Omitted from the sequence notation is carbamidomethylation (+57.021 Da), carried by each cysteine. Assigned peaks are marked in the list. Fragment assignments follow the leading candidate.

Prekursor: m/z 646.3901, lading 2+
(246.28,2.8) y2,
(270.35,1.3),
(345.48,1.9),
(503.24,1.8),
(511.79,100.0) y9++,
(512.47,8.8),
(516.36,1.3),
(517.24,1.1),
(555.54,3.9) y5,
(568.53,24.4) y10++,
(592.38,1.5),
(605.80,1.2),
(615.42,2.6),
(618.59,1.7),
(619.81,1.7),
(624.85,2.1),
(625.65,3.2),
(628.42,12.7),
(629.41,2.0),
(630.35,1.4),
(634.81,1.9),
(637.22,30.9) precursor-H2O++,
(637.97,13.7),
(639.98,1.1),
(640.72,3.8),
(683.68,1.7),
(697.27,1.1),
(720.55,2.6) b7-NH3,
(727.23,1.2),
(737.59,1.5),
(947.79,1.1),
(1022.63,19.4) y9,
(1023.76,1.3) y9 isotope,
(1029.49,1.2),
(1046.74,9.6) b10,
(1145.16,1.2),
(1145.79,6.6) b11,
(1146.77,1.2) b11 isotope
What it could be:
  GVLPQNQPLVVK	75%
  GVLPQNQPIVVK	25%
Measured neutral mass: 1290.766 Da

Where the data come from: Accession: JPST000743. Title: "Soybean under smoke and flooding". Conditions of this sample: organism: Glycine max. Digestion of the proteins employed trypsin. Run on LTQ Orbitrap. The fragment scans are low resolution (about ±0.5 m/z).